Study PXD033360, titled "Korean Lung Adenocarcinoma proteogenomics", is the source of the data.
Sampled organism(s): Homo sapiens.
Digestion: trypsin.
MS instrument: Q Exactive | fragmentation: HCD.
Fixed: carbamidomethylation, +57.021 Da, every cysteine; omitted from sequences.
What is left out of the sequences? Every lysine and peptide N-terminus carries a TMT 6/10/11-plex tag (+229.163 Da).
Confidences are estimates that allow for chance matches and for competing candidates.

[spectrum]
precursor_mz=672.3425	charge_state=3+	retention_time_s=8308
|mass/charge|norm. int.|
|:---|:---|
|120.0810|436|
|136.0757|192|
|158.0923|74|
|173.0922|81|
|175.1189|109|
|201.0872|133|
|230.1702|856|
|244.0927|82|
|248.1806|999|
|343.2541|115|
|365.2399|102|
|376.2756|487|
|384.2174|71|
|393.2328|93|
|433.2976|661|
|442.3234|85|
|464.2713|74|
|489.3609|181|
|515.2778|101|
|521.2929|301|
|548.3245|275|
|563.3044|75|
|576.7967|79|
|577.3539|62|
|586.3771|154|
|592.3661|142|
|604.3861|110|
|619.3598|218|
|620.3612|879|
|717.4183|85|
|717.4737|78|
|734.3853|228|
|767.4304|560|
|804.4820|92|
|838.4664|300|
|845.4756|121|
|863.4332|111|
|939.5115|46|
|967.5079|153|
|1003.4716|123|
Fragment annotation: 376.2756 is y1, 433.2976 is y2, 548.3245 is y3, 619.3598 is y4, 734.3853 is y5, 863.4332 is y6, 393.2328 is b1, 464.2713 is b2, 521.2929 is b3, 620.3612 is b4, 767.4304 is b5, 838.4664 is b6, 967.5079 is b7, 365.2399 is a1, 592.3661 is a4, 939.5115 is a7, 173.0922 is int(AE-28), 201.0872 is int(AE), 244.0927 is int(EN), 120.0810 is Imm-F, 136.0757 is Imm-Y, 230.1702 is whole tag
ID: YAGVFAENAEDADGK
ID confidence: 99%
Modified residues: only the fixed ones | Molecular formula: C83[13C]8H137N19[15N]2O30 | Theoretical neutral mass: 2014.0049 Da | Precursor error: +0.4 ppm | Explained intensity: 70% | From protein: C1GALT1-specific chaperone 1 (C1GALT1C1, Q96EU7) | Position in protein: 229-243 | Observed mass: 2014.006 Da